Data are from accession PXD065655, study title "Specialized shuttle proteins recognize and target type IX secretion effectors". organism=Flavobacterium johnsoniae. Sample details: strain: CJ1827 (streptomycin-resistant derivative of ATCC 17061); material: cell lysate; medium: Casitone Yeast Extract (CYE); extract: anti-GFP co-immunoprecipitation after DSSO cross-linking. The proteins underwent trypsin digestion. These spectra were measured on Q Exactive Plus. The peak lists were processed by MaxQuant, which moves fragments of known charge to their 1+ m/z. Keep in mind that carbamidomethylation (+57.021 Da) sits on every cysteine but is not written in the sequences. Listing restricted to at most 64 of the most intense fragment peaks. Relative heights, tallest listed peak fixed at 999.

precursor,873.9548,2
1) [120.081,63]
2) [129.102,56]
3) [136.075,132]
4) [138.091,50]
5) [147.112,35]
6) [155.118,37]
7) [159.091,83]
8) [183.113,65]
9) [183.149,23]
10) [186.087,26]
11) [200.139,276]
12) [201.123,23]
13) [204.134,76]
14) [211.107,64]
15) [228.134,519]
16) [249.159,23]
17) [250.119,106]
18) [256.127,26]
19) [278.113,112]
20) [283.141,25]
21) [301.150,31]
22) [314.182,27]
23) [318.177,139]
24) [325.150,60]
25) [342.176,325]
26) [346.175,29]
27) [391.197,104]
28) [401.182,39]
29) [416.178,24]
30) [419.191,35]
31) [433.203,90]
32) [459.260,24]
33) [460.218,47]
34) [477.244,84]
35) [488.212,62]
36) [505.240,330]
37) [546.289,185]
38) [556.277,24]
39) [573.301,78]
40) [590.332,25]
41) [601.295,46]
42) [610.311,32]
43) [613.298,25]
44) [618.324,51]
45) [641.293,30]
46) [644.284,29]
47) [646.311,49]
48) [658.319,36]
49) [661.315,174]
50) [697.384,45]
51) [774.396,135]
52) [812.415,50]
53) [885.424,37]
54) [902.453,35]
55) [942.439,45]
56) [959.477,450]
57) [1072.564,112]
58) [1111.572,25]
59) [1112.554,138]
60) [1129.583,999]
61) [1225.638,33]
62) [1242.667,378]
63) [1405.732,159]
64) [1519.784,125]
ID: unidentified